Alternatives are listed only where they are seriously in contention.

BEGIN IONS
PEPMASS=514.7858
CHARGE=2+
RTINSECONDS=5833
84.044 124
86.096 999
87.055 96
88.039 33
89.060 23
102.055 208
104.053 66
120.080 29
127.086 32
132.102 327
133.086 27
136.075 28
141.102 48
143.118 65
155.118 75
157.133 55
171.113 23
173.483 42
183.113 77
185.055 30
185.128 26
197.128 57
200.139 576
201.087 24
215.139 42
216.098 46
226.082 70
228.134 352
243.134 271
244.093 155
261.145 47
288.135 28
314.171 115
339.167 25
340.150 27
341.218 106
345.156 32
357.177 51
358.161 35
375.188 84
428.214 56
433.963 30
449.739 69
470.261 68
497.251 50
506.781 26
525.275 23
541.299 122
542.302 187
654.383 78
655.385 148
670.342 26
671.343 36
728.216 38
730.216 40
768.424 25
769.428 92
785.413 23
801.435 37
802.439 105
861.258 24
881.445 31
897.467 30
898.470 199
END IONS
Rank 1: NIIEAINEL, 99%
Modifications: none | Molecular formula: C45H77N11O16 | Theoretical neutral mass: 1027.5550 Da | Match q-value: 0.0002 | Protein: Translation initiation factor eIF2B subunit beta (EIF2B2, P49770) | Measured neutral mass: 1027.557 Da | Stretches of unproven order: N1-I2
Fragment matches: y1 132.102, y2 261.145, y3 375.188, y7 801.435, b2 228.134, b3 341.218, b4 470.261, b5 541.299, b6 654.383, b7 768.424, b8 897.467, y2-H2O 243.134, y3-H2O 357.177, y3-NH3 358.161, y6-H2O 670.342, a1 87.055, a2 200.139, internal AI-CO 157.133, internal AI 185.128, internal EA 201.087, internal NE-CO 216.098, internal NE-H2O 226.082, internal NE 244.093, internal IEA 314.171, internal EAIN 428.214, immonium E-H2O 84.044, immonium L/I 86.096, immonium E 102.055

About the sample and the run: The sample was sourced from Homo sapiens. Protease digestion: not performed. These are HCD spectra acquired on Orbitrap Fusion.